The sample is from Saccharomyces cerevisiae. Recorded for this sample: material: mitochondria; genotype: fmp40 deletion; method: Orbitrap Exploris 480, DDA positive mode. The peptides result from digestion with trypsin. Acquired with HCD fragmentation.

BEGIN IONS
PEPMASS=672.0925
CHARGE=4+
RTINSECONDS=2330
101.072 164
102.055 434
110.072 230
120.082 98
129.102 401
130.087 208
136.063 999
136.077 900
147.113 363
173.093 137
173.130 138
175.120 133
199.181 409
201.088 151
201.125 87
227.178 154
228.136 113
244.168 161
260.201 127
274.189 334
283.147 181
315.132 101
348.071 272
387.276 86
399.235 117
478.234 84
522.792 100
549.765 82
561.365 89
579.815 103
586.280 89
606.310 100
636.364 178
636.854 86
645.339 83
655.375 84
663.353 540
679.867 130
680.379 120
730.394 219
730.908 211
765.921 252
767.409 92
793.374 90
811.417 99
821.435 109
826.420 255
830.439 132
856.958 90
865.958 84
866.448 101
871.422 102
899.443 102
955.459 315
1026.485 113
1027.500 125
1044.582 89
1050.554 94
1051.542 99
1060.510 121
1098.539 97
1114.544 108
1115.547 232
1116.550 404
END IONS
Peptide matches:
1) KGNVTYYEAEATSINPDRN[Deamidated]TVTIK [high, 95%]
Modified residues: deamidation on N19; Chemical formula: C116H185N31O42; Calculated monoisotopic mass: 2684.3293 Da; Precursor error: +4.3 ppm; Intensity explained: 47%; Bonds covered: 14 of 23; Organism: Saccharomyces cerevisiae; Measured neutral mass: 2684.341 Da
Labelled peaks: 136.077 [Y immonium], 663.353 [b6], 102.055 [E immonium], 129.102 [y1-H2O], 147.113 [y1], 955.459 [b8], 826.420 [b7], 765.921 [y14^2+], 730.394 [y13^2+], 130.087 [y1-NH3], 283.147 [b3-NH3], 636.364 [y11^2+], 830.439 [y15^2+], 679.867 [y12^2+], 260.201 [y2], 399.235 [b4], 1026.485 [b9], 821.435 [y15-H2O^2+], 579.815 [y10^2+], 522.792 [y9^2+], 856.958 [y16-H2O^2+], 1044.582 [y9], 561.365 [y5], 478.234 [b8^2+], 865.958 [y16^2+], 645.339 [b6-H2O]